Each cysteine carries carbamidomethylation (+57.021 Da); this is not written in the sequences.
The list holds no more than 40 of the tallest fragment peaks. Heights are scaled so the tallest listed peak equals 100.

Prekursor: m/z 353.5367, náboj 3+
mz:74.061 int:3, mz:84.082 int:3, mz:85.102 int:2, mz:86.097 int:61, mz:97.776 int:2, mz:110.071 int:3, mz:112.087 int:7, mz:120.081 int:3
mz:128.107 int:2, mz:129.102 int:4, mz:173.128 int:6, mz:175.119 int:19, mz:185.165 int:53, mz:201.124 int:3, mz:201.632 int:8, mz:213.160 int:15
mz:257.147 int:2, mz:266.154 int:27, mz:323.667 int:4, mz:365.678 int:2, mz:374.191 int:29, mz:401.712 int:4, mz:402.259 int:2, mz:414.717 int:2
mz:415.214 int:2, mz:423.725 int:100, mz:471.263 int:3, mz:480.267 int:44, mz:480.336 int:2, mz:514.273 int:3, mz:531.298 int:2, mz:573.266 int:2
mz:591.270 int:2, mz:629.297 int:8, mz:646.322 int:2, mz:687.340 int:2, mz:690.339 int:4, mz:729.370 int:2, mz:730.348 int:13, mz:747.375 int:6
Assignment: VLVTDEARR, almost certain, 99%
PTMs: none; Elemental formula: C44H79N15O15; Calculated mass: 1057.5880 Da; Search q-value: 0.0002; Neutral mass: 1057.588 Da; Order taken from the database: A7-R8
Assignments:
ion	m/z
imm T	74.061
imm L/I	86.097
imm R-17	112.087
int VT-28	173.128
y1	175.119
a2	185.165
int VT	201.124
y3^2	201.632
b2	213.160
y4-18^2	257.147
y4^2	266.154
y5^2	323.667
y6-17^2	365.678
y6^2	374.191
y3	402.259
y7-18^2	414.717
y7-17^2	415.214
y7^2	423.725
y8-18^2	471.263
y8^2	480.267
y4-17	514.273
y4	531.298
y5-17	629.297
y5	646.322
y6-18	729.370
y6-17	730.348
y6	747.375

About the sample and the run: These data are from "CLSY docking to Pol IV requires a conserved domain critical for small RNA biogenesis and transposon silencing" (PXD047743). Sample: Arabidopsis thaliana. Immunoprecipitation and mass spectrometry of Pol IV complexes from Arabidopsis flowers. NRPD1-3xFLAG variants (wild type, CYC to AAA, YPMF to AAAA) were expressed in nrpd1-3 mutants to test association with CLSY proteins. Non-transgenic wild type controls were used for CLSY IPs. Recorded for this sample: material: flowers, immunoprecipitated. The protease used was trypsin. Acquisition was done on Q Exactive.